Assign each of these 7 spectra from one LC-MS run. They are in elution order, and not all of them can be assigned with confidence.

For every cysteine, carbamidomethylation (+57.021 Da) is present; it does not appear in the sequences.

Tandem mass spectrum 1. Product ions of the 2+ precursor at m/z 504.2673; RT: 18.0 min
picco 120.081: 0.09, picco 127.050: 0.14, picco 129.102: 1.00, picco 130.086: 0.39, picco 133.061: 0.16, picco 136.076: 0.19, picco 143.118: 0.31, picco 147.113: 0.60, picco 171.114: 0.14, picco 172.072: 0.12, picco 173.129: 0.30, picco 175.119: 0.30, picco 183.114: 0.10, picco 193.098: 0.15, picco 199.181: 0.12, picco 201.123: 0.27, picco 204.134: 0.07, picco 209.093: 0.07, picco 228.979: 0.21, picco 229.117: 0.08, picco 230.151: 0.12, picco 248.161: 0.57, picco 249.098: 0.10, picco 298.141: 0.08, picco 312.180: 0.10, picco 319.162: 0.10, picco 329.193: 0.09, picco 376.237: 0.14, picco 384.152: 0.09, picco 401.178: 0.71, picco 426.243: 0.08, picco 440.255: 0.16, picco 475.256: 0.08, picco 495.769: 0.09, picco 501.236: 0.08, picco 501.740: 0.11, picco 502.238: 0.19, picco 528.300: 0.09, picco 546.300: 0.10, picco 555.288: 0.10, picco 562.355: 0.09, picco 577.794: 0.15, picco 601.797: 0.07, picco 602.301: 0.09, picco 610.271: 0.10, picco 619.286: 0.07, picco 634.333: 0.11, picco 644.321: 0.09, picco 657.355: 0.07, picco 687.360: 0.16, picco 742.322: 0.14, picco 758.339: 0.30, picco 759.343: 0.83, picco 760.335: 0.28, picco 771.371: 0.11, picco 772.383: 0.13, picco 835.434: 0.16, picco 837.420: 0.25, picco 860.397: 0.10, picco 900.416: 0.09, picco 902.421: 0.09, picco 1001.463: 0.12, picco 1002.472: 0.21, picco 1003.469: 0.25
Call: AVSGFADGRK
How sure: moderate
Matched peaks:
120.081 → immonium F
129.102 → y1-H2O
130.086 → y1-NH3
143.118 → a2
147.113 → y1
171.114 → b2
230.151 → a3
475.256 → y4
546.300 → y5
837.420 → y8

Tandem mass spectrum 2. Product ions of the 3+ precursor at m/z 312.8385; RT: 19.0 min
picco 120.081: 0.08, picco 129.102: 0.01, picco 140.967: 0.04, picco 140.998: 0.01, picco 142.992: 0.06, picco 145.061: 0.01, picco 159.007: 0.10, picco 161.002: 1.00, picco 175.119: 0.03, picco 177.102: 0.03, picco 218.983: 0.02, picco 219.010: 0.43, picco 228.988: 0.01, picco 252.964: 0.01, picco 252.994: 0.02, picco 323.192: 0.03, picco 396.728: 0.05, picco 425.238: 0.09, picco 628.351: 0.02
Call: SGFSNIRR
How sure: high
Matched peaks:
120.081 → immonium F
145.061 → b2
175.119 → y1
323.192 → y5++
396.728 → y6++
425.238 → y7++
628.351 → y5-NH3

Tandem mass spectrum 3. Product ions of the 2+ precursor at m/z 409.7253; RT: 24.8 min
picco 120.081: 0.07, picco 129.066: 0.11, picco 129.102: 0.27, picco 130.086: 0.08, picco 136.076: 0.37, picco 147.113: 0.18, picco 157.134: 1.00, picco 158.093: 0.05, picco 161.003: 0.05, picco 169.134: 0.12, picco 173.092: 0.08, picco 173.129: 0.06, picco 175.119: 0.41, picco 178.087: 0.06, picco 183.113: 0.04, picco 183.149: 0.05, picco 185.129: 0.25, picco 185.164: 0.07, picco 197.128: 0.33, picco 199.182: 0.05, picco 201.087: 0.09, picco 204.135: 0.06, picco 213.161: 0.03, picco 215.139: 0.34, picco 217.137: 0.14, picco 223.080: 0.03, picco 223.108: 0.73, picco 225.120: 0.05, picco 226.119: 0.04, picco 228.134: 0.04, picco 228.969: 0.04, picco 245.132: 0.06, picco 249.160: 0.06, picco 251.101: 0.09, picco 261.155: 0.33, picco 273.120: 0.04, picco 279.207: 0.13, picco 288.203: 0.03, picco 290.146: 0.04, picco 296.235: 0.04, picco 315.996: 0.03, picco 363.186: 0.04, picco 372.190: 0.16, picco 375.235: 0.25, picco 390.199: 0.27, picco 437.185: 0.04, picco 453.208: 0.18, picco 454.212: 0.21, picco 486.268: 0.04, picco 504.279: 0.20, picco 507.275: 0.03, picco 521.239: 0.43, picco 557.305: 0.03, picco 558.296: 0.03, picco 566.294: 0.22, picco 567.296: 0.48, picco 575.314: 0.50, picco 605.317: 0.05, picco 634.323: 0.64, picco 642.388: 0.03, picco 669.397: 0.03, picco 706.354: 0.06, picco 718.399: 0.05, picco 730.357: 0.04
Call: AIIMEGGK
How sure: high
Matched peaks:
129.102 → y1-H2O
130.086 → y1-NH3
147.113 → y1
157.134 → a2
185.129 → b2
204.135 → y2
261.155 → y3
372.190 → y4-H2O
390.199 → y4
521.239 → y5
558.296 → b5
634.323 → y6

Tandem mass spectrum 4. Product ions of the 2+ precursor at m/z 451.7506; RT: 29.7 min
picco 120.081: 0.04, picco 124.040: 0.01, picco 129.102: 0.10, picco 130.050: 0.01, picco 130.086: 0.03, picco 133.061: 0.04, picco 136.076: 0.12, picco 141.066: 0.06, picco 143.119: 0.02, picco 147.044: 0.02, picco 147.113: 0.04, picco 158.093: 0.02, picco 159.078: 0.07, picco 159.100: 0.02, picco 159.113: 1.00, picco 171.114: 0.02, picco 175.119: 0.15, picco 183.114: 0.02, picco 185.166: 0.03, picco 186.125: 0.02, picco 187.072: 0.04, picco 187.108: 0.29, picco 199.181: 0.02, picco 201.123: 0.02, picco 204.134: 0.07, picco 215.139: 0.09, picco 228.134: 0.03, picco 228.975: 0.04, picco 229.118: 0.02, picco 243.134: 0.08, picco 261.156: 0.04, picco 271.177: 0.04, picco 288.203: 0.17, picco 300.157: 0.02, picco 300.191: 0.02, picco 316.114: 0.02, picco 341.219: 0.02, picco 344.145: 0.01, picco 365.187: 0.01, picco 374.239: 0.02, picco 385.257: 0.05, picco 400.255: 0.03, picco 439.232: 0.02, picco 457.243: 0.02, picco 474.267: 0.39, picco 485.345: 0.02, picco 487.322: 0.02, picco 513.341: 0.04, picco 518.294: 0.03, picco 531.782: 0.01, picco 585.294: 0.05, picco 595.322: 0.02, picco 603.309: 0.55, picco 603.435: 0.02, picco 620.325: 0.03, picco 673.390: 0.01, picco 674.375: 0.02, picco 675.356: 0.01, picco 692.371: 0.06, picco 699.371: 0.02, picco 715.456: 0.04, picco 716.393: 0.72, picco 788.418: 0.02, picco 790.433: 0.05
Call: SVIEGELR
How sure: moderate
Matched peaks:
158.093 → y1-NH3
159.113 → a2
175.119 → y1
187.072 → int. EG
187.108 → b2
215.139 → int. IE-CO
243.134 → int. IE
271.177 → y2-NH3
288.203 → y2
300.157 → int. IEG
300.191 → b3
316.114 → int. EGE
457.243 → y4-NH3
474.267 → y4
585.294 → y5-H2O
603.309 → y5
699.371 → y6-NH3
716.393 → y6

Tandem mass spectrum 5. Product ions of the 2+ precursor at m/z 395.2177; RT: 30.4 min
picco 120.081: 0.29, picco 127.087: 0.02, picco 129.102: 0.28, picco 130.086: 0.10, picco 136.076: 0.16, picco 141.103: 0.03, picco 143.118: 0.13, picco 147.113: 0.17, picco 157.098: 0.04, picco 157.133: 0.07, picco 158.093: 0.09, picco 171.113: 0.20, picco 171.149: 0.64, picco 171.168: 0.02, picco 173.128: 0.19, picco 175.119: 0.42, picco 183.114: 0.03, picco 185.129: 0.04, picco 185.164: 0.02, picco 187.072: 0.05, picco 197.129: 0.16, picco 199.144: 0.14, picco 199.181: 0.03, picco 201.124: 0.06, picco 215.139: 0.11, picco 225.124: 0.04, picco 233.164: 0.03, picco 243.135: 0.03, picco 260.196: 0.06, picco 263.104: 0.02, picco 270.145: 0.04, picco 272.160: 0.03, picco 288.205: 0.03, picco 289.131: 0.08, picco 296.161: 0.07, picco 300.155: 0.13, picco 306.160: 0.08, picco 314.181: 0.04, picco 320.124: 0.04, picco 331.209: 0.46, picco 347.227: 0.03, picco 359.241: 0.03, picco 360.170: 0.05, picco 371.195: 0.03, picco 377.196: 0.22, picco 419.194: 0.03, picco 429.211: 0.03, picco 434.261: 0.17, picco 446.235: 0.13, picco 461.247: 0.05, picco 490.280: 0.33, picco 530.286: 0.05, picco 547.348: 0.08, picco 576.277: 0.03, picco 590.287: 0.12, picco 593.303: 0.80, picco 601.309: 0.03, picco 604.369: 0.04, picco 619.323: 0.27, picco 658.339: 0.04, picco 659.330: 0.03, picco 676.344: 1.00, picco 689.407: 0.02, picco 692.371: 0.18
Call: LGELAMR
How sure: high
Matched peaks:
143.118 → a2
158.093 → y1-NH3
171.113 → b2
175.119 → y1
272.160 → a3
289.131 → y2-NH3
300.155 → b3
306.160 → y2
360.170 → y3-NH3
371.195 → int. GELA
377.196 → y3
490.280 → y4
601.309 → y5-H2O
619.323 → y5
658.339 → y6-H2O
676.344 → y6

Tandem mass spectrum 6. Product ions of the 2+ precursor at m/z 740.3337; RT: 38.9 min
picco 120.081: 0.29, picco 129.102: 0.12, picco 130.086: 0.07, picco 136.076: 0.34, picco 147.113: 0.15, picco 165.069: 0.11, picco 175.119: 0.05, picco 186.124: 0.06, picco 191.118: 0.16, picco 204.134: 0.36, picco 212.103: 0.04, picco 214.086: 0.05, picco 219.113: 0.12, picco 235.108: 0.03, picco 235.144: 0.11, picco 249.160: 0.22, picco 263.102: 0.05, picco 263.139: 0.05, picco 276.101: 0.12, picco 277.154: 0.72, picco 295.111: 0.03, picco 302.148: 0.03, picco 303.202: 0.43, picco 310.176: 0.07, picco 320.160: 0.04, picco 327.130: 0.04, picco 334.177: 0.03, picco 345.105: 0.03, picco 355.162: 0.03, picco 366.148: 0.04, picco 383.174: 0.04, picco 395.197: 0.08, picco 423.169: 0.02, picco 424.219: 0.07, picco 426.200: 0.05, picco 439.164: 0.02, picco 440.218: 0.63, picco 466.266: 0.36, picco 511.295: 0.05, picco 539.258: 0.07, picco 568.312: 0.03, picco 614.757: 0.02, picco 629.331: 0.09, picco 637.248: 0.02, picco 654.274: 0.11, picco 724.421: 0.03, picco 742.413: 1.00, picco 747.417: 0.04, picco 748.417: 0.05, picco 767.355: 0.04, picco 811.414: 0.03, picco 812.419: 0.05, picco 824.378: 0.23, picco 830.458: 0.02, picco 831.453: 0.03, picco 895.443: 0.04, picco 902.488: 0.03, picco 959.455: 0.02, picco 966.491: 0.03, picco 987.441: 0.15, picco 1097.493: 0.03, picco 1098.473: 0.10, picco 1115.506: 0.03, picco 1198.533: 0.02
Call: unassigned

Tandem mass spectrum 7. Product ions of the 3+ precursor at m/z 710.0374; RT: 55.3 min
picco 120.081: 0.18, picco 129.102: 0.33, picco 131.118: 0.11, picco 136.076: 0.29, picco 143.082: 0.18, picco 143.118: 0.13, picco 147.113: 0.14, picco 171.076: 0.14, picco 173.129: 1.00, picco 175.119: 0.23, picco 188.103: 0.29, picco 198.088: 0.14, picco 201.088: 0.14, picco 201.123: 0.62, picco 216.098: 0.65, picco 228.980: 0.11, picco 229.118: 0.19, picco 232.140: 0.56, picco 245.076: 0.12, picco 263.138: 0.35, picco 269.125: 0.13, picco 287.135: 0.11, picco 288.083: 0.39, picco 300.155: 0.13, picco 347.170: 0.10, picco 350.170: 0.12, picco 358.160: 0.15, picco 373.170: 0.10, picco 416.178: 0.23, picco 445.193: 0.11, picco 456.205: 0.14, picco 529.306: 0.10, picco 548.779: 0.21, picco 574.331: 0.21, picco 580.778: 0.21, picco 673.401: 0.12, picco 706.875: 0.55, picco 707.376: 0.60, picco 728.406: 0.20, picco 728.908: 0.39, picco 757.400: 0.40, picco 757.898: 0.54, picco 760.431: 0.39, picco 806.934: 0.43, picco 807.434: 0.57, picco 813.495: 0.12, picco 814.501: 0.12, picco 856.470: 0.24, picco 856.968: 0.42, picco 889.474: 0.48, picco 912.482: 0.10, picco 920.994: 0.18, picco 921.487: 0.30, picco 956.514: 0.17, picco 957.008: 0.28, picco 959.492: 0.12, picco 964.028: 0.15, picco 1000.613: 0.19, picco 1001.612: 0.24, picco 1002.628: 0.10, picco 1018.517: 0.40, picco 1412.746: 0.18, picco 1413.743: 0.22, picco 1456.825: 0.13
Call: unidentified

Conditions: The digestion used trypsin. These are HCD spectra acquired on Orbitrap Exploris 480.